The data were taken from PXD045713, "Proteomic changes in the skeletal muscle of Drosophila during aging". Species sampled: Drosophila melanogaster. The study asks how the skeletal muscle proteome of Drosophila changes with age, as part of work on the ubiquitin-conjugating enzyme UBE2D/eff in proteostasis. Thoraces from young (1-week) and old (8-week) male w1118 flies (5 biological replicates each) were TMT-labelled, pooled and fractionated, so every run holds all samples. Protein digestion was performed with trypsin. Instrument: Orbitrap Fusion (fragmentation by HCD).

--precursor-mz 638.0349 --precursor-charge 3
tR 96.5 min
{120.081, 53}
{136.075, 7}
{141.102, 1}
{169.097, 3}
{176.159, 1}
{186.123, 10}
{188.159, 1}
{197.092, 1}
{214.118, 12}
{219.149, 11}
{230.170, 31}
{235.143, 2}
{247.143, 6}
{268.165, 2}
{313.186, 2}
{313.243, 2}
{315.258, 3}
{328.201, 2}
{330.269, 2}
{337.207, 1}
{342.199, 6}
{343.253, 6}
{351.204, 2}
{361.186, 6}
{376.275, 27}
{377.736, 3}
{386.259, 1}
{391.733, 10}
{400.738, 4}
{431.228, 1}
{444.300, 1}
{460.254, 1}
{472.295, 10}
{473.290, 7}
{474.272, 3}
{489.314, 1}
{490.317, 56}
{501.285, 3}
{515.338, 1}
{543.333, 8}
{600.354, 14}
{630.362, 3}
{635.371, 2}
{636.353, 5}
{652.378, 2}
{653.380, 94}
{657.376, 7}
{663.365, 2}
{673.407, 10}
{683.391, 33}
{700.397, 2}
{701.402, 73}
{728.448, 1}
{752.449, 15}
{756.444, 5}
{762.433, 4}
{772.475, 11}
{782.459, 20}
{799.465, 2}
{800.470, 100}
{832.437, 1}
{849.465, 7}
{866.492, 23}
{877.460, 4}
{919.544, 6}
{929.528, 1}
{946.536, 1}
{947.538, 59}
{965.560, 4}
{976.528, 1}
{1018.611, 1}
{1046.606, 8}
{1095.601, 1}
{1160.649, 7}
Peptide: (tmt)-IEAGTVFVNVYNK(tmt)
Probability: 99%
Modifications: a TMT 6/10/11-plex tag on the N-terminus and a TMT 6/10/11-plex tag on K13 | Molecular formula: C83[13C]8H144N18[15N]2O24 | Precursor mass error: -2.2 ppm | Explained intensity: 89% | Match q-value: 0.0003 | Neutral mass: 1911.083 Da
Assignments: [(800.470, "b(6)"), (653.380, "y(3)"), (701.402, "b(5)"), (947.538, "b(7)"), (490.317, "y(2)"), (120.081, "immonium F"), (683.391, "b(5)-18"), (230.170, "cleaved tag"), (376.275, "y(1)"), (866.492, "y(5)"), (782.459, "b(6)-18"), (752.449, "y(4)"), (600.354, "b(4)"), (214.118, "internal-VN"), (772.475, "a(6)"), (219.149, "internal-VF-28"), (472.295, "b(2)"), (186.123, "internal-VN-28"), (673.407, "a(5)"), (543.333, "b(3)"), (1046.606, "b(8)"), (1160.649, "b(9)"), (136.075, "immonium Y"), (473.290, "y(2)-17"), (849.465, "y(5)-17"), (343.253, "b(1)"), (247.143, "internal-VF"), (919.544, "a(7)"), (361.186, "internal-FVN"), (636.353, "y(3)-17"), (965.560, "y(6)"), (315.258, "a(1)"), (635.371, "y(3)-18"), (313.186, "internal-VNV"), (929.528, "b(7)-18"), (460.254, "internal-VFVN"), (515.338, "a(3)"), (1018.611, "a(8)"), (1095.601, "y(7)-17"), (444.300, "a(2)")]